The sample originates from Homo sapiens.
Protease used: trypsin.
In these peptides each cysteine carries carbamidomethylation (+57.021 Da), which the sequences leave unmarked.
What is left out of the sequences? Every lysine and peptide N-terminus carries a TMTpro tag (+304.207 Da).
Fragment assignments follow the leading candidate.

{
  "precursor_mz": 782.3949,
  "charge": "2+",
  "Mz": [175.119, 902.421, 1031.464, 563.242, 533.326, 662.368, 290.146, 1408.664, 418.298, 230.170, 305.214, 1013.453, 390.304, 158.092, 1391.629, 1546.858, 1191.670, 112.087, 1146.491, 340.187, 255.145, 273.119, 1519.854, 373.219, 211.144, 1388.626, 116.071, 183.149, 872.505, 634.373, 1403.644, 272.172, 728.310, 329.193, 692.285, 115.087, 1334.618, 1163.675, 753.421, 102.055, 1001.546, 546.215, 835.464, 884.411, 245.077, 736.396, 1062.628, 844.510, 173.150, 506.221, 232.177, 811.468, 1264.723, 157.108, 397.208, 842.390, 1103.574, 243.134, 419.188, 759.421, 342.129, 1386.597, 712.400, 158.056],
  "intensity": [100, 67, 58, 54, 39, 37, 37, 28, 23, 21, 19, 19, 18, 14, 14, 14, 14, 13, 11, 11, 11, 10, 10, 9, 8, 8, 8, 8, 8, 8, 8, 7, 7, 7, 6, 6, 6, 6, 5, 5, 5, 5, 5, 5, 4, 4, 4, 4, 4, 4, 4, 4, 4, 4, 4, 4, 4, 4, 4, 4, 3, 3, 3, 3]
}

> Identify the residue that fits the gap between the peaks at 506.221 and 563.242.
Observed 57.021, residue mass 57.021, matched to glycine (G).

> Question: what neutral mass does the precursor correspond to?
From (m/z − 1.00728) × 2 we get 1562.775 Da.

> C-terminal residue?
Arginine, written R.

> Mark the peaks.
175.12: y1
902.42: y8
1031.46: y9
563.24: y5
533.33: b2
662.37: b3
290.15: y2
418.30: b1
305.21: tag ion
1013.45: y9-H2O
390.30: a1
158.09: y1-NH3
112.09: imm. R-NH3
1146.49: y10
340.19: internal EPL
273.12: y2-NH3
211.14: internal PL
183.15: internal PL-CO
872.51: b5
634.37: a3
692.29: y6
102.06: imm. E
1001.55: b6
546.22: y5-NH3
884.41: y8-H2O
245.08: internal DE
844.51: a5
506.22: y4
157.11: y1-H2O
397.21: internal PLEG
243.13: internal LE
419.19: y3
759.42: b4
342.13: internal DEP

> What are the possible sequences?
IDEPLEGSEDR (very high, 99%)

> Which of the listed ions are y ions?
y1, y2, y3, y4, y5, y6, y8, y9 and y10.